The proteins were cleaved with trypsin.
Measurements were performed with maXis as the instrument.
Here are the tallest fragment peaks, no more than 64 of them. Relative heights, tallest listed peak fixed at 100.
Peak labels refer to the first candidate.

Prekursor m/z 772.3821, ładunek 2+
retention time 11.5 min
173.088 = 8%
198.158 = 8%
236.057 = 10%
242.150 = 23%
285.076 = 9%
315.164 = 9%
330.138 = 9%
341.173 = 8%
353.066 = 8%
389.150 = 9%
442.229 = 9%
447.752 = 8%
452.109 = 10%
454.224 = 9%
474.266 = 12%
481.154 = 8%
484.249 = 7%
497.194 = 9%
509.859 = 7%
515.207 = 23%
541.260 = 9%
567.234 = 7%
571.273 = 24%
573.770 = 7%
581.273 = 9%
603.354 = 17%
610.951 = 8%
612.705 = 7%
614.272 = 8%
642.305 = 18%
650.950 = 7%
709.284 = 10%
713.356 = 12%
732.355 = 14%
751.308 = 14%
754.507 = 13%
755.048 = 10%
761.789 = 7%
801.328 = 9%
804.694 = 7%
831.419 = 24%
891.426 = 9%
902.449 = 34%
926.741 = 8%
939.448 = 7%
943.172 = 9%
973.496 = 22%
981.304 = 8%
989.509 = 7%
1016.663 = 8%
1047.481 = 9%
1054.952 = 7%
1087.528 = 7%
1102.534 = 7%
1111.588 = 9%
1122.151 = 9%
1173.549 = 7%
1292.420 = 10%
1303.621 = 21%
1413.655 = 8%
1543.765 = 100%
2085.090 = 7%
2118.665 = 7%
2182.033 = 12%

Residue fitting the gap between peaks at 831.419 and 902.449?
Gap 71.030: alanine (A), residue mass 71.037.

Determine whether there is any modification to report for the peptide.
Nope.

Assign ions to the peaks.
242.15 [b(2)]; 442.23 [b(4)]; 474.27 [y(5)]; 571.27 [b(5)]; 642.31 [b(6)]; 713.36 [b(7)]; 732.36 [y(7)]; 831.42 [y(8)]; 902.45 [y(9)]; 973.50 [y(10)]; 1102.53 [y(11)]; 1413.66 [y(14)-NH3]; 1543.77 [precursor]

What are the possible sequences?
* IQEAEAAVEEANAAK | confident

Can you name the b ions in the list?
b2, b4, b5, b6 and b7.

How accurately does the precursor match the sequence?
Expected m/z 772.3836; deviation -1.9 ppm.

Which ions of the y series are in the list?
y5, y7, y8, y9, y10 and y11.

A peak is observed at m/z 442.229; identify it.
m/z 442.229, ion b(4), the first 4 residues (IQEA), charge 1+.